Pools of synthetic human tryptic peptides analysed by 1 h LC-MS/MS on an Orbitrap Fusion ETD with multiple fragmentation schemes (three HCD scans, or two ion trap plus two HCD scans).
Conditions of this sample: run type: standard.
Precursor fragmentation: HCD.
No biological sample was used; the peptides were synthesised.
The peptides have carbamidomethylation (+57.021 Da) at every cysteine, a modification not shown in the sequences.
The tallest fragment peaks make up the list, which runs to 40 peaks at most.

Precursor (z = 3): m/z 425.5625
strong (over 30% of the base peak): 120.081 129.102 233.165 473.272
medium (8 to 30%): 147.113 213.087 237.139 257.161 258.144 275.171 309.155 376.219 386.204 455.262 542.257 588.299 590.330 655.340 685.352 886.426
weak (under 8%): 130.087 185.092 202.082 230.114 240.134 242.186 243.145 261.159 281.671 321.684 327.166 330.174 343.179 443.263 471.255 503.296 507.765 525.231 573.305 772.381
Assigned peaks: Imm-F = 120.081, y4 = 473.272, y1-18 = 129.102, a2 = 233.165, y4-18 = 455.262, y4^2 = 237.139, b5 = 590.330, y3 = 376.219, int PD = 213.087, y2-17 = 258.144, y2 = 275.171, int PTQ-18 = 309.155, y6 = 685.352, y2-18 = 257.161, y8 = 886.426, y5 = 588.299, y1 = 147.113, int PTQ = 327.166, y9^2 = 507.765, y6^2 = 343.179, b2 = 261.159, int KNS = 330.174, b4 = 503.296, int TQ = 230.114, int LK = 242.186, b5-17 = 573.305, y7 = 772.381, y1-17 = 130.087, int LKNS = 443.263, int NS = 202.082, int SP = 185.092, int KN = 243.145
Suggested sequence: FLKNSPDPTQK
Certainty: 99%
Mods: none
Elemental formula: C57H91N15O18
Mass error: -0.8 ppm
Share of listed intensity explained: 87%
Backbone bonds with an ion: 9 of 10
Measured neutral mass: 1273.666 Da
Order not shown by the fragments: F1-L2